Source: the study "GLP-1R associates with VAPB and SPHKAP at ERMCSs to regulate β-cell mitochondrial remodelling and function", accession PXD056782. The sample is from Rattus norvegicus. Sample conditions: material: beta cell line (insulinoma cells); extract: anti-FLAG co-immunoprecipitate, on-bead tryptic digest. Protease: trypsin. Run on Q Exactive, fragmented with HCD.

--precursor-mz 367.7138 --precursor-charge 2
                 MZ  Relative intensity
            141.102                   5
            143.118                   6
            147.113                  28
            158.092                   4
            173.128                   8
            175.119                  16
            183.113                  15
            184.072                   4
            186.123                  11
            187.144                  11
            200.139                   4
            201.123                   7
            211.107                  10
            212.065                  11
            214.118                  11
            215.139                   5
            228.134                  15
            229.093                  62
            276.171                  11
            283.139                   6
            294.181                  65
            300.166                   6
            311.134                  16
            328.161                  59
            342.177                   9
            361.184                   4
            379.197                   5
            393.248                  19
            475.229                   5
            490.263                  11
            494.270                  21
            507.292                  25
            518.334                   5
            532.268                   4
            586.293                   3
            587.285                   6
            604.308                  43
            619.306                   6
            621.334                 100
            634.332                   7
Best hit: INVGGFK - toss-up; LNVGGFK - toss-up
Measured neutral mass: 733.413 Da
Fragment ions, assuming the first: y1+ at 147.11; internal-NV-CO at 186.12; a2+ at 200.14; b2-NH3+ at 211.11; internal-NV at 214.12; b2+ at 228.13; y2-H2O+ at 276.17; y2+ at 294.18; internal-NVGG at 328.16; internal-VGGF at 361.18; y5-NH3+ at 490.26; y5+ at 507.29; y6-NH3+ at 604.31; y6+ at 621.33